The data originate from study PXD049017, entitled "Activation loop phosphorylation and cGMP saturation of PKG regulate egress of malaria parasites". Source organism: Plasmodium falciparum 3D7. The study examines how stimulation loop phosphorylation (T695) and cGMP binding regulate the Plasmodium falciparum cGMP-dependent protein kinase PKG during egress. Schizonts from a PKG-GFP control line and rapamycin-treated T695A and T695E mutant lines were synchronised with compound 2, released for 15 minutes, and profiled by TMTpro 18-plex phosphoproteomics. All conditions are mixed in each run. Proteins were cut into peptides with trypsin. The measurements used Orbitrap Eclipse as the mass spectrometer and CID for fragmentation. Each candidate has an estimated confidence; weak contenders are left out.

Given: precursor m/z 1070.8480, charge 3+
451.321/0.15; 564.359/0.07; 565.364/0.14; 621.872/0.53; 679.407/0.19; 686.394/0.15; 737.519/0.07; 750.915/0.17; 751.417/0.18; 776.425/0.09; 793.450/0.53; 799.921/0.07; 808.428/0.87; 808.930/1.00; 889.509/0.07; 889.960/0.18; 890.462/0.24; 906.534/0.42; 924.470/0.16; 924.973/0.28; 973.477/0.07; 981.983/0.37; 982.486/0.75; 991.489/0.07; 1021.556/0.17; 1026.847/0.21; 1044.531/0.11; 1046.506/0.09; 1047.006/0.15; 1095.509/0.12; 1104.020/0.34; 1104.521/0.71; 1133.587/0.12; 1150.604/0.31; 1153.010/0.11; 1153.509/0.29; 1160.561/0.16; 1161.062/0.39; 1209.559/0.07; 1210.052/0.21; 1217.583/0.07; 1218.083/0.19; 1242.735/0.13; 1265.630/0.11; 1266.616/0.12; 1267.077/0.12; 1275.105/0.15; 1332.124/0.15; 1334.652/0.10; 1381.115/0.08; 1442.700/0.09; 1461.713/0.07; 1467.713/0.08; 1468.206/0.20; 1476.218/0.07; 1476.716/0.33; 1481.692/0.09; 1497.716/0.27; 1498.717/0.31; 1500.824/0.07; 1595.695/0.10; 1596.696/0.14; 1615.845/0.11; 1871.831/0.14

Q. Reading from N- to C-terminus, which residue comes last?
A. Lysine [K].

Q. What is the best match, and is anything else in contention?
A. [TMTpro]-K[TMTpro]LNYDEEDYS[Phospho]DEDINNNK[TMTpro] - 0.99

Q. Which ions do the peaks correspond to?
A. y1 = 451.321 | b4²⁺ = 564.359 | y2 = 565.364 | b5²⁺ = 621.872 | y3 = 679.407 | b6²⁺ = 686.394 | b1 = 737.519 | b7²⁺ = 750.915 | b7²⁺ 13C = 751.417 | y4-NH3 = 776.425 | y4 = 793.450 | b8-NH3²⁺ = 799.921 | b8²⁺ = 808.428 | b8²⁺ 13C = 808.930 | y5-NH3 = 889.509 | b9²⁺ = 889.960 | b9²⁺ 13C = 890.462 | y5 = 906.534 | b10-H3PO4²⁺ = 924.470 | b10-H3PO4²⁺ 13C = 924.973 | b11-H3PO4²⁺ = 981.983 | b11-H3PO4²⁺ 13C = 982.486 | y6 = 1021.556 | b12-H3PO4²⁺ = 1046.506 | b12-H3PO4²⁺ 13C = 1047.006 | b13-H3PO4²⁺ = 1104.020 | b13-H3PO4²⁺ 13C = 1104.521 | y7-NH3 = 1133.587 | y7 = 1150.604 | b13²⁺ = 1153.010 | b14-H3PO4²⁺ = 1160.561 | b14-H3PO4²⁺ 13C = 1161.062 | b14²⁺ = 1209.559 | b15-H3PO4²⁺ = 1217.583 | b15-H3PO4²⁺ 13C = 1218.083 | b5 = 1242.735 | y8 = 1265.630 | y9-H3PO4 = 1334.652 | y10-H3PO4 = 1497.716 | y10-H3PO4 13C = 1498.717 | b7 = 1500.824 | y10 = 1595.695 | y10 13C = 1596.696 | b8 = 1615.845